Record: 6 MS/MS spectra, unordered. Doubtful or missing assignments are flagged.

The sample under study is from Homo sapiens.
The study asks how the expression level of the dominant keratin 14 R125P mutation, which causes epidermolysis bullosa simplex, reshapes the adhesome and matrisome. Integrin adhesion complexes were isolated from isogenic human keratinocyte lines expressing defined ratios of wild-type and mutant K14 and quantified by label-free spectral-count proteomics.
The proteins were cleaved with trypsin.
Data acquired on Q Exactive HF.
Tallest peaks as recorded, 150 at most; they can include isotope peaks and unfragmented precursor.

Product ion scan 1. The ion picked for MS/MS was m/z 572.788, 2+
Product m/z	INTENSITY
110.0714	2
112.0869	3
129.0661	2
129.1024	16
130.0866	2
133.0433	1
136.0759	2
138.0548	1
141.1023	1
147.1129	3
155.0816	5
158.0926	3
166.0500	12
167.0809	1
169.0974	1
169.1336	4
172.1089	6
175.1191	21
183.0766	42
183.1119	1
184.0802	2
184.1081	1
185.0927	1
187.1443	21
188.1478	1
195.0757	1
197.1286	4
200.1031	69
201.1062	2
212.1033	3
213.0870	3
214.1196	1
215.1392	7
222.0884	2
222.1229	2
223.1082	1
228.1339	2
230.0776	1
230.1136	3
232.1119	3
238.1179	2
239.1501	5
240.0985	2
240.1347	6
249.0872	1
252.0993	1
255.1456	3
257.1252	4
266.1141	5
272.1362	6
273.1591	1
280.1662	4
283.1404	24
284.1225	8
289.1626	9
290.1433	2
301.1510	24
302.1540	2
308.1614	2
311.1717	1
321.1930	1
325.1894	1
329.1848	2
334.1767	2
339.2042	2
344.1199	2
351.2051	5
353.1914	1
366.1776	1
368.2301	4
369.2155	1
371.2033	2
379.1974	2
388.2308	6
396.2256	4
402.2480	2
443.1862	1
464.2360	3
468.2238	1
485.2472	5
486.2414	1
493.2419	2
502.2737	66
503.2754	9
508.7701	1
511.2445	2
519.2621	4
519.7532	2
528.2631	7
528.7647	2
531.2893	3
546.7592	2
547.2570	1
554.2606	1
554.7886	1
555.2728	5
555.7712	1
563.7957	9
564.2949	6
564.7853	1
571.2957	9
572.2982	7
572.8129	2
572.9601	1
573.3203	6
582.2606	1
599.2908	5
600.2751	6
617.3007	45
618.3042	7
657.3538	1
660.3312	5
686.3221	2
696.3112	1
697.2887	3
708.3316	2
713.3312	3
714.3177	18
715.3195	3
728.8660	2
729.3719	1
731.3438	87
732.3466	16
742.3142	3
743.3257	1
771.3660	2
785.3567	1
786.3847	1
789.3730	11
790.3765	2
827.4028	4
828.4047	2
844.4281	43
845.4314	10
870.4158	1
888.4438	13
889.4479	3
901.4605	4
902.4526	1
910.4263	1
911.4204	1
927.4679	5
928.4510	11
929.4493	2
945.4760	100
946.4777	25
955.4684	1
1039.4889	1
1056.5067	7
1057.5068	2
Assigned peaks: 175.1191 = y1 +R, 289.1626 = y2 +N, 388.2308 = y3 +V, 502.2737 = y4 +N, 617.3007 = y5 +N[+0.9840], 731.3438 = y6 +N, 366.1776 = y6++, 844.4281 = y7 +L, 945.4760 = y8 +T, 200.1031 = b2 +AQ, 301.1510 = b3 +T, 158.0926 = y1-NH3, 272.1362 = y2-NH3, 371.2033 = y3-NH3, 485.2472 = y4-NH3, 600.2751 = y5-NH3, 714.3177 = y6-NH3, 827.4028 = y7-NH3, 927.4679 = y8-H2O, 928.4510 = y8-NH3, 464.2360 = y8-H2O++, 1056.5067 = y9-NH3, 528.2631 = y9-H2O++, 183.0766 = b2-NH3, 283.1404 = b3-H2O, 284.1225 = b3-NH3, 396.2256 = b4-H2O, 172.1089 = a2, 273.1591 = a3, 187.1443 = int. TL-CO, 197.1286 = int. TL-H2O, 212.1033 = int. QT-H2O, 214.1196 = int. NV, 215.1392 = int. TL, 228.1339 = int. LN, 230.0776 = int. NN[+0.9840], 230.1136 = int. QT, 311.1717 = int. TLN-H2O, 329.1848 = int. TLN, 344.1199 = int. NN[+0.9840]N, 443.1862 = int. NN[+0.9840]NV, 112.0869 = immonium R-NH3, 184.0802 = b2-NH3 isotope, 188.1478 = int. TL-CO isotope, 201.1062 = b2 isotope, 302.1540 = b3 isotope, 503.2754 = y4 isotope, 528.7647 = y9-H2O++ isotope, 618.3042 = y5 isotope, 715.3195 = y6-NH3 isotope, 732.3466 = y6 isotope, 828.4047 = y7-NH3 isotope, 845.4314 = y7 isotope, 929.4493 = y8-NH3 isotope, 946.4777 = y8 isotope, 1057.5068 = y9-NH3 isotope
Peptide candidates:
#1 AQTLNN[+0.9840]NVNR: almost certain
Calculated monoisotopic mass: 1143.5632 Da; Organism: Homo sapiens; Measured neutral mass: 1143.561 Da; Stretches of unproven order: A1-Q2

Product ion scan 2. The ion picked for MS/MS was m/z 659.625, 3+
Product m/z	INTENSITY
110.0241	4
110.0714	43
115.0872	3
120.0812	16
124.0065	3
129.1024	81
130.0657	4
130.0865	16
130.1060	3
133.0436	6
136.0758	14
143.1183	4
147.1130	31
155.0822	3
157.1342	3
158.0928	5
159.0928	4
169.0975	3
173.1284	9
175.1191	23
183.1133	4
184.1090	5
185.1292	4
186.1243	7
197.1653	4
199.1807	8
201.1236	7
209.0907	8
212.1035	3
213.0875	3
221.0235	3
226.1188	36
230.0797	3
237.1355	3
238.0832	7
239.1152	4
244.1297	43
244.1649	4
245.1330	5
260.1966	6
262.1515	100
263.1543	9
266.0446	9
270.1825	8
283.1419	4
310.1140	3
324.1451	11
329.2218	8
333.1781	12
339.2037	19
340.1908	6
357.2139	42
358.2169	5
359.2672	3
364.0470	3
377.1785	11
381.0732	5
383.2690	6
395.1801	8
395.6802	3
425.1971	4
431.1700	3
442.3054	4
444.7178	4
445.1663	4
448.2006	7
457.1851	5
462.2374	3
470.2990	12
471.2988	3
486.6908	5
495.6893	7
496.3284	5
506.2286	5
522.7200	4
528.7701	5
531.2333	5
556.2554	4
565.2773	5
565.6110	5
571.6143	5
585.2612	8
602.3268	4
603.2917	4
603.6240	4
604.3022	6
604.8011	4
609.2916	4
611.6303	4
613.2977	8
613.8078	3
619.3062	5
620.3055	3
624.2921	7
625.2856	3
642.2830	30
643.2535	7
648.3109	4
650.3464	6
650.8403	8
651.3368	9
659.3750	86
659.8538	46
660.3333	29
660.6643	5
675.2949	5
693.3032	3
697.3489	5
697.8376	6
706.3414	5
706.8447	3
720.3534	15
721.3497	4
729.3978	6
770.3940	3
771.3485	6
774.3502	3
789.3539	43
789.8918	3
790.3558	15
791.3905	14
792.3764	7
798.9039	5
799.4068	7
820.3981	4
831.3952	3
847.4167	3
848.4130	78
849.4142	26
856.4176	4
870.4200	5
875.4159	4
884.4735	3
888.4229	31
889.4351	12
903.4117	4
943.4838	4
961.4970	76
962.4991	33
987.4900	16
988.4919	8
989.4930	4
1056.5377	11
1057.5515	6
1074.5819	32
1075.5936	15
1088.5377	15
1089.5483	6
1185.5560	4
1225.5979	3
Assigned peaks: 147.1130 = y1 +K, 333.1781 = y3 +GE, 448.2006 = y4 +D, 585.2612 = y5 +H, 642.2830 = y6 +G, 789.3539 = y7 +F, 395.1801 = y7++, 888.4229 = y8 +V, 444.7178 = y8++, 987.4900 = y9 +V, 1088.5377 = y10 +T, 1225.5979 = y11 +H, 613.2977 = y11++, 706.3414 = y12++ +W, 770.3940 = y13++ +K, 798.9039 = y14++ +G, 856.4176 = y15++ +D, 609.2916 = y16+++ +N, 266.0446 = b2 +C[+47.9847]N, 381.0732 = b3 +D, 445.1663 = b7++, 495.6893 = b8++ +T, 129.1024 = y1-H2O, 130.0865 = y1-NH3, 130.0657 = y2-NH3++, 431.1700 = y4-NH3, 771.3485 = y7-H2O, 870.4200 = y8-H2O, 604.3022 = y11-H2O++, 697.8376 = y12-NH3++, 789.8918 = y14-H2O++, 847.4167 = y15-H2O++, 364.0470 = b3-NH3, 486.6908 = b8-H2O++, 124.0065 = a1, 310.1140 = int. GHD, 457.1851 = int. FGHD, 110.0714 = immonium H, 120.0812 = immonium F, 159.0928 = immonium W, 130.1060 = y1-H2O isotope, 395.6802 = y7++ isotope, 604.8011 = y11-H2O++ isotope, 706.8447 = y12++ isotope, 790.3558 = y7 isotope, 799.4068 = y14++ isotope, 988.4919 = y9 isotope, 989.4930 = y9 2nd isotope, 1089.5483 = y10 isotope
Peptide candidates:
#1 C[+47.9847]NDGKWHTVVFGHDGEK: highly likely
Calculated monoisotopic mass: 1975.8483 Da; Organism: Homo sapiens; Measured neutral mass: 1975.853 Da; Stretches of unproven order: G15-E16

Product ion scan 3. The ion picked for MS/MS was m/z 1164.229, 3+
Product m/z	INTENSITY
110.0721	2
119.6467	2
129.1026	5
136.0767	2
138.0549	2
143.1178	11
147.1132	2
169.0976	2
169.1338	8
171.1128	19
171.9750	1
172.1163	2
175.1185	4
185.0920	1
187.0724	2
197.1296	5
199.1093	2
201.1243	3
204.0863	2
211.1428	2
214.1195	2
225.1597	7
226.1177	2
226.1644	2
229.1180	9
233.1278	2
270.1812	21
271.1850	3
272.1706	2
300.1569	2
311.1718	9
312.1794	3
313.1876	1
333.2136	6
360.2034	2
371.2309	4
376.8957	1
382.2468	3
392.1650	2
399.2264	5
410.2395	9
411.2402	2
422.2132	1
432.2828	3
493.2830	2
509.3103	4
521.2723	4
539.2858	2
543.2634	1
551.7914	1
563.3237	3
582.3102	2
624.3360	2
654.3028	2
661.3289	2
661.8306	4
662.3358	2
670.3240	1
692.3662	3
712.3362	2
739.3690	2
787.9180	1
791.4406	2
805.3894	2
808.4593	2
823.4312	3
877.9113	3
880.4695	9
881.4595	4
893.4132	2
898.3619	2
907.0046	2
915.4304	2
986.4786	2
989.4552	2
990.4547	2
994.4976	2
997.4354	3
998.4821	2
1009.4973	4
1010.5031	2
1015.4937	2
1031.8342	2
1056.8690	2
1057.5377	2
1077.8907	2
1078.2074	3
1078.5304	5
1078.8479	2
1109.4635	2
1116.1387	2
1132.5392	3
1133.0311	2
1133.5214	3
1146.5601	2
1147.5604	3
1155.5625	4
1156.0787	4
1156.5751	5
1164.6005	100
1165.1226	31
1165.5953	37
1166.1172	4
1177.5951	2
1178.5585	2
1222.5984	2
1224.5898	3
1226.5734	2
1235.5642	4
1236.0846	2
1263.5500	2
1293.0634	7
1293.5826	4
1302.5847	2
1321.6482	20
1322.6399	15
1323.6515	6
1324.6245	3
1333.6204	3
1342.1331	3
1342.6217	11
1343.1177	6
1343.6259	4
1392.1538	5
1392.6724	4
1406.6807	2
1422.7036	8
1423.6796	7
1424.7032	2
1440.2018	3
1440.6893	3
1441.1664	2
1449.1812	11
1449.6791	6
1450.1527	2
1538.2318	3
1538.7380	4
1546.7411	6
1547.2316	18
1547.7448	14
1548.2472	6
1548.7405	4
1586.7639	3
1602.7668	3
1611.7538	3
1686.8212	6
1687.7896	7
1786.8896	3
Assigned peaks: 147.1132 = y1 +K, 333.2136 = y3 +SV, 432.2828 = y4 +V, 563.3237 = y5 +M, 823.4312 = y7 +PY, 880.4695 = y8 +G, 1009.4973 = y9 +E, 1224.5898 = y11 +SQ, 1321.6482 = y12 +P, 661.3289 = y12++, 1422.7036 = y13 +T, 1686.8212 = y15 +TY, 1342.1331 = y25++, 1546.7411 = y29++, 171.1128 = b2 +GL, 270.1812 = b3 +V, 399.2264 = b4 +E, 808.4593 = b8, 129.1026 = y1-H2O, 1226.5734 = y23-NH3++, 1333.6204 = y25-NH3++, 1538.2318 = y29-NH3++, 1602.7668 = y30-NH3++, 692.3662 = b7-NH3, 791.4406 = b8-NH3, 1177.5951 = b12-NH3, 1586.7639 = b16-H2O, 1687.7896 = b17-H2O, 1786.8896 = b18-H2O, 143.1178 = a2, 371.2309 = a4, 169.1338 = int. PV-CO, 185.0920 = int. PS, 187.0724 = int. EG, 197.1296 = int. PV, 199.1093 = int. TP, 201.1243 = int. TV, 214.1195 = int. VN, 229.1180 = int. VE, 311.1718 = int. PVN, 313.1876 = int. VNV, 392.1650 = int. PYM, 410.2395 = int. PVNV, 509.3103 = int. PVNVV, 624.3360 = int. PVNVVD, 110.0721 = immonium H, 136.0767 = immonium Y, 172.1163 = b2 isotope, 271.1850 = b3 isotope, 411.2402 = int. PVNV isotope, 1010.5031 = y9 isotope, 1538.7380 = y29-NH3++ isotope, 1547.2316 = y29++ isotope, 1547.7448 = y29++ 2nd isotope, 1548.2472 = y29++ 3rd isotope
Peptide candidates:
#1 GLVEPVNVVDN[+0.9840]GDGTHTVTYTPSQEGPYMVSVK: more likely than not
Measured neutral mass: 3489.665 Da

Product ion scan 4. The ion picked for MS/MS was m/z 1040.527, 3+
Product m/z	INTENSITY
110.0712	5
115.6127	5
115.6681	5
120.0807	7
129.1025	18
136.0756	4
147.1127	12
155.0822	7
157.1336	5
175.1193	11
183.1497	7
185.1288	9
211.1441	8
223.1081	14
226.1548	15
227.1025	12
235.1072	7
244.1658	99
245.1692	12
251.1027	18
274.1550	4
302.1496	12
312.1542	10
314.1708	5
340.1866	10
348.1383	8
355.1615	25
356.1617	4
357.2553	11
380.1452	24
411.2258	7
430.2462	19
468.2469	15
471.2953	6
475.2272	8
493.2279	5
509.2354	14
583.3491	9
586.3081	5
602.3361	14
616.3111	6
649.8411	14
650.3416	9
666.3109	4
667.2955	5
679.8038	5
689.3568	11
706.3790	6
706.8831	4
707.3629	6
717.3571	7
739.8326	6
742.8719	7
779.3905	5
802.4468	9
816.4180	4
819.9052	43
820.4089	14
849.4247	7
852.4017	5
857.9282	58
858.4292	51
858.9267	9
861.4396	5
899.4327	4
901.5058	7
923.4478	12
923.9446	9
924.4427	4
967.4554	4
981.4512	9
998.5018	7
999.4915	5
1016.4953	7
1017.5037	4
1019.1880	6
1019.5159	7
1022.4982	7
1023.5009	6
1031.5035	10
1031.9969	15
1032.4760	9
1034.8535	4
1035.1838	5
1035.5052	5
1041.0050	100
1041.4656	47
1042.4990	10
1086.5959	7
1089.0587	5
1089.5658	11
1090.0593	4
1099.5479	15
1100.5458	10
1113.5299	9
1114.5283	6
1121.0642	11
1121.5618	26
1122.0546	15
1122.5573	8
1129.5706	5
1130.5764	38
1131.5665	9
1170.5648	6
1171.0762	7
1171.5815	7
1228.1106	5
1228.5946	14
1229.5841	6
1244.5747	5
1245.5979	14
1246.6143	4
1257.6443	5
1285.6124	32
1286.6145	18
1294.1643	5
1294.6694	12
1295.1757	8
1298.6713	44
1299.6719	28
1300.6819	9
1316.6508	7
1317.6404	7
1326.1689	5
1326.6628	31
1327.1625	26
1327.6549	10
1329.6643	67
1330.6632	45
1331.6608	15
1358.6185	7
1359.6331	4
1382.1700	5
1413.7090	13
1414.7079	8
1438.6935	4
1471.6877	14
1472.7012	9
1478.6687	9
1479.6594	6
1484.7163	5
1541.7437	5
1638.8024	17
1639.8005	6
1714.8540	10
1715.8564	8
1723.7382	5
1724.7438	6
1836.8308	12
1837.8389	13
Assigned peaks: 147.1127 = y1 +K, 244.1658 = y2 +P, 357.2553 = y3 +L, 583.3491 = y5 +PE, 1121.0642 = y20++, 1228.1106 = y22++ +DV, 1326.1689 = y24++ +PV, 211.1441 = b2 +LP, 340.1866 = b3 +E, 468.2469 = b4 +Q, 779.3905 = b7 +PVD, 129.1025 = y1-H2O, 226.1548 = y2-H2O, 899.4327 = y16-NH3++, 1089.0587 = y20-CH4SO++, 1294.1643 = y24-CH4SO++, 861.4396 = b8-NH3, 183.1497 = a2, 245.1692 = y2 isotope, 1089.5658 = y20-CH4SO++ isotope, 1090.0593 = y20-CH4SO++ 2nd isotope, 1121.5618 = y20++ isotope, 1122.0546 = y20++ 2nd isotope, 1122.5573 = y20++ 3rd isotope, 1294.6694 = y24-CH4SO++ isotope, 1295.1757 = y24-CH4SO++ 2nd isotope, 1326.6628 = y24++ isotope, 1327.1625 = y24++ 2nd isotope, 1327.6549 = y24++ 3rd isotope
Peptide candidates:
#1 LPEQPVDVPSEIADSSM[+15.9949]TRPQELPELPK via the M+1 peak: less likely
#2 LPEQPVDVPSEIADSSM[+15.9949]TRPQ[+0.9840]ELPELPK: less likely
Measured neutral mass: 3118.559 Da (M+1 peak)

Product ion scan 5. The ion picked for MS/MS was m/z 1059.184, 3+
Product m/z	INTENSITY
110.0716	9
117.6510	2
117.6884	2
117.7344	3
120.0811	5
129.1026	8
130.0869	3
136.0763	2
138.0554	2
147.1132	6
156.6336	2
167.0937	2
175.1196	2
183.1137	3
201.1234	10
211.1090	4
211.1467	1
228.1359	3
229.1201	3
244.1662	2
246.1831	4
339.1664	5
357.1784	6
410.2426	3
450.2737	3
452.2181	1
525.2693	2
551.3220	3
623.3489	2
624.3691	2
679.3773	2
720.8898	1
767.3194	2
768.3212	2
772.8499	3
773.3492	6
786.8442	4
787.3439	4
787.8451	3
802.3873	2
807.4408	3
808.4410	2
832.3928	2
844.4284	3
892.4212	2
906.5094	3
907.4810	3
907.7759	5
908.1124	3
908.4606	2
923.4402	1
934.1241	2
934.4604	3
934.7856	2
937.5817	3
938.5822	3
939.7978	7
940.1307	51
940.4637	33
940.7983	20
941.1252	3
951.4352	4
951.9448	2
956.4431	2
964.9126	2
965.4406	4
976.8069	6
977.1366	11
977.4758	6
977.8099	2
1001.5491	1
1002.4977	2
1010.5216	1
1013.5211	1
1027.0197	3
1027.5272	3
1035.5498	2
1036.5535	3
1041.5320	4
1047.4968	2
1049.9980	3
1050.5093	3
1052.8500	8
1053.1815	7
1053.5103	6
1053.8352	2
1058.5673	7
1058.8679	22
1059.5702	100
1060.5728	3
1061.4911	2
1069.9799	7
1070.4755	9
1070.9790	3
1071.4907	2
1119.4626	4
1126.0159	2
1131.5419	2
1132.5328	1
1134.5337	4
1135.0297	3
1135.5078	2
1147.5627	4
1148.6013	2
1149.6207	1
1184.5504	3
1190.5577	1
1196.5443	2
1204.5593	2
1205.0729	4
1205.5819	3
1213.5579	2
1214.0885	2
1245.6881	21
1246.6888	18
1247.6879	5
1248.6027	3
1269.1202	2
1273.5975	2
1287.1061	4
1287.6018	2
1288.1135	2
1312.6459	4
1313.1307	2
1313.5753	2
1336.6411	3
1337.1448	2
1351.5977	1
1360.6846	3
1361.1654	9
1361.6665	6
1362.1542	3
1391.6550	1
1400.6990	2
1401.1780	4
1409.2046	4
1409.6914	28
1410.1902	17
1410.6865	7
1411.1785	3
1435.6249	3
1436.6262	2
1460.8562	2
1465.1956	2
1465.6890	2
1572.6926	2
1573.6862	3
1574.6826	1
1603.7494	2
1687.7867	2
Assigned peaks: 147.1132 = y1 +K, 246.1831 = y2 +V, 450.2737 = y4 +GF, 551.3220 = y5 +T, 679.3773 = y6 +Q, 807.4408 = y7 +Q, 906.5094 = y8 +V, 1035.5498 = y9 +E, 1245.6881 = y11 +PI, 623.3489 = y11++, 1204.5593 = y22++, 1409.2046 = y26++, 939.7978 = y26+++, 229.1201 = b2 +EV, 357.1784 = b3 +Q, 1134.5337 = b21++, 129.1026 = y1-H2O, 130.0869 = y1-NH3, 211.1090 = b2-H2O, 339.1664 = b3-H2O, 951.4352 = b9-NH3, 1061.4911 = b20-NH3++, 1126.0159 = b21-NH3++, 201.1234 = a2, 1052.8500 = prec-NH3+++, 410.2426 = int. PPSK, 525.2693 = int. PPSKD, 110.0716 = immonium H, 120.0811 = immonium F, 136.0763 = immonium Y, 808.4410 = y7 isotope, 940.1307 = y26+++ isotope, 940.4637 = y26+++ 2nd isotope, 940.7983 = y26+++ 3rd isotope, 1036.5535 = y9 isotope, 1053.1815 = prec-NH3+++ isotope, 1053.5103 = prec-NH3+++ 2nd isotope, 1135.0297 = b21++ isotope, 1246.6888 = y11 isotope, 1247.6879 = y11 2nd isotope
Peptide candidates:
#1 EVQPPSKDSGYGIESC[+57.0215]GHPIEVQQTGFVK via the M+2 peak: highly likely
Calculated monoisotopic mass: 3172.5135 Da; Organism: Homo sapiens; Measured neutral mass: 3174.530 Da (M+2 peak); Stretches of unproven order: E1-V2, P4-K7, D8-H18, P19-I20, G26-F27

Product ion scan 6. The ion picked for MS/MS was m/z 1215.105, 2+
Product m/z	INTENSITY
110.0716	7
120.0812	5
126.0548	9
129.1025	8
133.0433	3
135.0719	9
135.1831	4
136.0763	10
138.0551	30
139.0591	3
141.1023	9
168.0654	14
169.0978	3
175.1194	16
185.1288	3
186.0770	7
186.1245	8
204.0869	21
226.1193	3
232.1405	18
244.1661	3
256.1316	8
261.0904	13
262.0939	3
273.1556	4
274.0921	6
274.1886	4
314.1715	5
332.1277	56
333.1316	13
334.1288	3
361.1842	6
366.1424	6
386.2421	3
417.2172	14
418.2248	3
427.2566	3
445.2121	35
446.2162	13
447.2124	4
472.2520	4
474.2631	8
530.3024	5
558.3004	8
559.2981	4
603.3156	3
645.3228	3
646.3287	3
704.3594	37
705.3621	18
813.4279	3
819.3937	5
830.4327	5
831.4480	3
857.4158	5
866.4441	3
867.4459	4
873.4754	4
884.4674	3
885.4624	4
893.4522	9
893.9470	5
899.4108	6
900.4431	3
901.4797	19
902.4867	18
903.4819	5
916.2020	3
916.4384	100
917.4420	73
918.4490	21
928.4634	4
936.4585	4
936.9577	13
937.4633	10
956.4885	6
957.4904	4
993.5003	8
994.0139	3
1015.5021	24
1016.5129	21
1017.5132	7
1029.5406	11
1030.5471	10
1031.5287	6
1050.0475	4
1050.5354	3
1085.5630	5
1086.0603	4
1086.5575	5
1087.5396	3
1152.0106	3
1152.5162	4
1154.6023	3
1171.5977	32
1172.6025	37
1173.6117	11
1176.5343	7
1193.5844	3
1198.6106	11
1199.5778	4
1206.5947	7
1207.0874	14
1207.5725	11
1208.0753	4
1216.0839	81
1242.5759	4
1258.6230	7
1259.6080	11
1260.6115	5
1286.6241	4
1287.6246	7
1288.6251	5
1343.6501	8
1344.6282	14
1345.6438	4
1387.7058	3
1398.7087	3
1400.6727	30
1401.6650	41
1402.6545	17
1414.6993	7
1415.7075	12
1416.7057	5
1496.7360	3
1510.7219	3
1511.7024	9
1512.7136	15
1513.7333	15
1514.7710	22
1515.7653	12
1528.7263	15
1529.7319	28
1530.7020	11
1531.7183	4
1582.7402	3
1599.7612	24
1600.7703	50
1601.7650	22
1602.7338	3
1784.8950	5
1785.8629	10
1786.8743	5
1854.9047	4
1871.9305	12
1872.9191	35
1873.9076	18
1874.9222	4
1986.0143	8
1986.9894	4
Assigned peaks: 175.1194 = y1 +R, 232.1405 = y2 +G, 361.1842 = y3 +E, 474.2631 = y4 +L, 603.3156 = y5 +E, 704.3594 = y6 +T, 819.3937 = y7 +D, 916.4384 = y8 +P, 1015.5021 = y9 +V, 1171.5977 = y11 +GV, 1286.6241 = y12 +D, 1343.6501 = y13 +G, 1400.6727 = y14 +G, 1528.7263 = y15 +Q, 1599.7612 = y16 +A, 1784.8950 = y17 +K[+57.0215], 1871.9305 = y18 +S, 936.4585 = y18++, 261.0904 = b2 +ME, 332.1277 = b3 +A, 445.2121 = b4 +L, 558.3004 = b5 +I, 645.3228 = b6 +S, 901.4797 = b8 +K[+57.0215]A, 1029.5406 = b9 +Q, 1258.6230 = b12 +GGD, 1414.6993 = b14 +GV, 899.4108 = y8-NH3, 1510.7219 = y15-H2O, 1511.7024 = y15-NH3, 1582.7402 = y16-NH3, 1496.7360 = b15-NH3, 417.2172 = a4, 530.3024 = a5, 1206.5947 = prec-NH3++, 185.1288 = int. AL, 273.1556 = int. SK[+57.0215], 314.1715 = int. EAL, 386.2421 = int. ISK[+57.0215], 427.2566 = int. EALI, 472.2520 = int. SK[+57.0215]AQ, 262.0939 = b2 isotope, 333.1316 = b3 isotope, 418.2248 = a4 isotope, 446.2162 = b4 isotope, 705.3621 = y6 isotope, 902.4867 = b8 isotope, 903.4819 = b8 2nd isotope, 917.4420 = y8 isotope, 918.4490 = y8 2nd isotope, 1016.5129 = y9 isotope, 1017.5132 = y9 2nd isotope, 1030.5471 = b9 isotope, 1172.6025 = y11 isotope, 1173.6117 = y11 2nd isotope, 1207.0874 = prec-NH3++ isotope, 1401.6650 = y14 isotope, 1512.7136 = y15-NH3 isotope, 1529.7319 = y15 isotope
Peptide candidates:
#1 MEALISK[+57.0215]AQGGDGVVPDTELEGR: highly likely
Calculated monoisotopic mass: 2428.1904 Da; Organism: Homo sapiens; Measured neutral mass: 2428.195 Da; Stretches of unproven order: M1-E2, G13-V14